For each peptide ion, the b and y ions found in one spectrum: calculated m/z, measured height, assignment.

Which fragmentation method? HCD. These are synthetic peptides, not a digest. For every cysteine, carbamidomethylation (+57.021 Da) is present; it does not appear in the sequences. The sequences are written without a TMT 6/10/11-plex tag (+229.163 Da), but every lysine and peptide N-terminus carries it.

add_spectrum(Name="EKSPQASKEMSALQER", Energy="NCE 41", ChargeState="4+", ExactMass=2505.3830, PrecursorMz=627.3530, ions=[(175.119, 1000, "y1"), (304.162, 60, "y2"), (358.739, 100, "b2²⁺"), (359.213, 500, "b1"), (402.255, 250, "b3²⁺"), (432.220, 90, "y3"), (514.811, 340, "b5²⁺"), (515.319, 200, "b8³⁺"), (545.304, 90, "y4"), (550.329, 150, "b6²⁺"), (558.333, 230, "b9³⁺"), (593.845, 120, "b7²⁺"), (602.013, 130, "b10³⁺"), (616.341, 150, "y5"), (631.024, 390, "b11³⁺"), (654.703, 240, "b12³⁺"), (692.397, 110, "b13³⁺"), (703.373, 210, "y6"), (704.377, 200, "y10²⁺"), (716.733, 150, "y15³⁺"), (739.895, 170, "y11²⁺"), (778.098, 140, "b15³⁺"), (803.925, 90, "y12²⁺"), (834.414, 250, "y7"), (852.451, 270, "y13²⁺"), (895.967, 140, "y14²⁺"), (963.456, 180, "y8"), (981.550, 100, "b12²⁺")])

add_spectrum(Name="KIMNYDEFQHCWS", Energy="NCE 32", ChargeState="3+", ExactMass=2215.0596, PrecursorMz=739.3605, ions=[(292.129, 40, "y2"), (294.218, 60, "b1²⁺"), (350.760, 70, "b2²⁺"), (416.280, 90, "b3²⁺"), (452.160, 100, "y3"), (473.301, 150, "b4²⁺"), (554.833, 100, "b5²⁺"), (587.428, 50, "b1"), (589.219, 90, "y4"), (612.347, 770, "b6²⁺"), (676.868, 1000, "b7²⁺"), (700.512, 30, "b2"), (750.402, 580, "b8²⁺"), (814.431, 860, "b9²⁺"), (831.553, 20, "b3"), (882.961, 60, "b10²⁺"), (945.596, 20, "b4"), (1223.686, 30, "b6"), (1352.728, 30, "b7"), (1499.797, 30, "b8"), (1627.855, 20, "b9")])

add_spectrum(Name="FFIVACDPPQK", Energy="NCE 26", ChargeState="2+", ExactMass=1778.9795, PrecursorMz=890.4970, ions=[(376.276, 30, "y1"), (377.239, 60, "b1"), (504.334, 10, "y2"), (524.307, 80, "b2"), (601.387, 40, "y3"), (637.391, 130, "b3"), (698.440, 1000, "y4"), (736.460, 130, "b4"), (807.497, 70, "b5"), (813.467, 30, "y5"), (967.527, 30, "b6"), (973.497, 40, "y6"), (1044.535, 80, "y7"), (1082.554, 700, "b7"), (1143.603, 60, "y8"), (1256.687, 30, "y9"), (1403.755, 30, "y10"), (1404.718, 20, "b10")])

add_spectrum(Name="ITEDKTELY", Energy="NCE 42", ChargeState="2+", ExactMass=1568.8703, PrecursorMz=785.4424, ions=[(182.081, 40, "y1"), (295.165, 20, "y2"), (343.254, 720, "b1"), (444.302, 310, "b2"), (523.318, 120, "b5²⁺"), (573.345, 320, "b3"), (573.842, 130, "b6²⁺"), (638.363, 230, "b7²⁺"), (688.371, 1000, "b4"), (694.906, 40, "b8²⁺"), (882.513, 250, "y5"), (997.540, 70, "y6"), (1126.583, 40, "y7"), (1227.631, 80, "y8")])

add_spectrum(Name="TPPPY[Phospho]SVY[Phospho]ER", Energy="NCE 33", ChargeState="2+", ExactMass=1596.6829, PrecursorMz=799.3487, ions=[(175.119, 80, "y1"), (304.162, 40, "y2"), (331.218, 1000, "b1"), (428.271, 10, "b2"), (537.191, 40, "y7²⁺"), (547.191, 40, "y3"), (585.717, 170, "y8²⁺"), (634.243, 380, "y9²⁺"), (646.260, 10, "y4"), (733.292, 30, "y5"), (1051.506, 10, "b7"), (1073.374, 60, "y7"), (1267.480, 380, "y9"), (1423.578, 10, "b9")])

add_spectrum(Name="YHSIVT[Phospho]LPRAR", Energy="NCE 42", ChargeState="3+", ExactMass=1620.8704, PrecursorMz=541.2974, ions=[(175.119, 880, "y1"), (246.156, 170, "y2"), (250.159, 290, "y4²⁺"), (265.650, 830, "b2²⁺"), (306.701, 170, "y5²⁺"), (309.166, 1000, "b3²⁺"), (365.708, 160, "b4²⁺"), (393.234, 720, "b1"), (402.257, 50, "y3"), (499.310, 770, "y4"), (530.292, 780, "b2"), (612.394, 100, "y5"), (617.324, 970, "b3"), (730.409, 220, "b4")])